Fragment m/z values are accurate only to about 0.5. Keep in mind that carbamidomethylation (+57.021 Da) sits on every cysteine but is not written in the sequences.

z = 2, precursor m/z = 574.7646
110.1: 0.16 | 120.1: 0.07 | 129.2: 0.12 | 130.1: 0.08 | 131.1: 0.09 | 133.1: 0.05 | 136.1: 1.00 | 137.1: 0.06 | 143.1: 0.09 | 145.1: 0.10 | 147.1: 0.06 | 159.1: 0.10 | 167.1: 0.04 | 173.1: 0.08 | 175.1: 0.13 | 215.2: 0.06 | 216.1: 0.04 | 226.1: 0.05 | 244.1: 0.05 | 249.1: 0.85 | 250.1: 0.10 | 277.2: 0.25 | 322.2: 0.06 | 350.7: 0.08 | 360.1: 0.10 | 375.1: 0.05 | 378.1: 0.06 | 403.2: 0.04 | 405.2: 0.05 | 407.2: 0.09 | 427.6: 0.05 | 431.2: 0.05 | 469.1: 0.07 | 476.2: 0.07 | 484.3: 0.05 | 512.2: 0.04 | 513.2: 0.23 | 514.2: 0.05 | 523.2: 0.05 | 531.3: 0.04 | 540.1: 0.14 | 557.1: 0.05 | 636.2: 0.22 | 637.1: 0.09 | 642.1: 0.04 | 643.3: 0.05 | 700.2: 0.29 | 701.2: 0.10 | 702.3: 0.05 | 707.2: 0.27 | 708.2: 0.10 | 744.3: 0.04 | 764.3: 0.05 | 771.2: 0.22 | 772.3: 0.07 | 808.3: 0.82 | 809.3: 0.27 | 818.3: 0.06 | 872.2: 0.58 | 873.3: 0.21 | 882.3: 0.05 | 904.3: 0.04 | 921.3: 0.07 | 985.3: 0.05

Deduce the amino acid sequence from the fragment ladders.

The neutral mass is 1147.515 Da for the 2+ precursor at m/z 574.7646.

y ions in order from the C-terminus, measured from water plus a proton (19.018):
y1 175.1: +156.1 = R
y2 322.2: +147.1 = F
y3 469.1: +146.9 = a gap consistent with F, or M(+15.99)
y4 540.1: +71.0 = A
y5 700.2: +160.1 = C(+57.02)
y6 771.2: +71.0 = A
y7 872.2: +101.0 = T
y8 985.3: +113.1 = L/I
Gap from the last y ion to MH+: 163.2 = Y

Take a proton (1.007) as the start and read the b series from the N-terminus:
b2 277.2: +276.2 = a mass that would fit E + F, or E + M(+15.99), or L/I + Y
b3 378.1: +100.9 = T

Reading, N- to C-terminus: YLTACA[146.9 Da]FR (unresolved stretches are given as masses). L stands for leucine or isoleucine, which have the same mass.

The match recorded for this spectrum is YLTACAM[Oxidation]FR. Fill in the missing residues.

M[Oxidation] accounts for the 146.9 gap (calc. 147.035).
Its calculated mass is 1147.515 Da, and the precursor gives 1147.515.

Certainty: very high, 99%
Ions assigned: immonium F at 120.1, y1 at 175.1, a2 at 249.1, b2 at 277.2, y2 at 322.2, y5^2 at 350.7, b3-H2O at 360.1, b3 at 378.1, b4-H2O at 431.2, y3 at 469.1, y4-NH3 at 523.2, y4 at 540.1, y5 at 700.2, y5 isotope at 701.2, y6 at 771.2, y6 isotope at 772.3, y7 at 872.2, y7 isotope at 873.3, y8 at 985.3